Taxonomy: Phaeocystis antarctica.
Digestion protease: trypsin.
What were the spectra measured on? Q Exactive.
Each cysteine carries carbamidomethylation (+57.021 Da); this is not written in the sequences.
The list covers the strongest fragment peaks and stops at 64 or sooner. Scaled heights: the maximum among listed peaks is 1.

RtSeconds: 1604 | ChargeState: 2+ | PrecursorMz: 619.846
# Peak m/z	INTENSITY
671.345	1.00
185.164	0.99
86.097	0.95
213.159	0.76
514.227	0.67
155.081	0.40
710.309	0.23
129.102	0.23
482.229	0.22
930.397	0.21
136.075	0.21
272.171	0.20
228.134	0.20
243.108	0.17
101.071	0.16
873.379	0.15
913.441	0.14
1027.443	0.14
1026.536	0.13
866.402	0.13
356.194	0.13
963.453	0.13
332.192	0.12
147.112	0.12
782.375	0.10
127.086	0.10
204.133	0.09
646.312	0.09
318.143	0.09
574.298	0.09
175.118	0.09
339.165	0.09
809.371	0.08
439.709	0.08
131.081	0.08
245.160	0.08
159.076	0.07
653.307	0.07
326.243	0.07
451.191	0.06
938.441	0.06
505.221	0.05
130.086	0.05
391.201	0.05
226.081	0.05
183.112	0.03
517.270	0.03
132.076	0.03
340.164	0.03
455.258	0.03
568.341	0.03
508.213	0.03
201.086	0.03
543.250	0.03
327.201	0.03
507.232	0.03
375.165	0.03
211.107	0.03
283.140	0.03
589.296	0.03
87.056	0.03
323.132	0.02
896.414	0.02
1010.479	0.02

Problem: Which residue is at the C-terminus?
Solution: K, that is, lysine.

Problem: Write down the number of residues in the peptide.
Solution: A total of 13 residues.

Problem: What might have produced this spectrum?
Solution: IVLNQPGGQGAGK
Estimated probability: 0.99

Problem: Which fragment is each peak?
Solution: y(1) (147.11), y(2) (204.13), y(4) (332.19), y(6) (517.27), y(7) (574.30), y(8) (671.35), y(10) (913.44), y(11) (1026.54), b(2) (213.16), b(3) (326.24), b(5) (568.34), y(1)-H2O (129.10), y(1)-NH3 (130.09), y(9)-NH3 (782.38), y(10)-NH3 (896.41), a(2) (185.16), internal-PG-CO (127.09), internal-PG (155.08), internal-LN (228.13), internal-NQ (243.11), internal-QPG (283.14), internal-VLN (327.20), internal-LNQ (356.19), internal-VLNQ (455.26), Imm-L/I (86.10), Imm-N (87.06), Imm-Q (101.07)

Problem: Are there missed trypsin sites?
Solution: No missed sites.

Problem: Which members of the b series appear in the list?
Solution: b2, b3 and b5.

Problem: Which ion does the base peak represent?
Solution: You are looking at y(8) at m/z 671.345, which corresponds to the last 8 residues (PGGQGAGK), charge 1+.

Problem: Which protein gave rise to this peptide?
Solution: Ras-related protein Rab-11A (PANT1444_LOCUS3461, A0A7S0HF93), residues 208 to 220.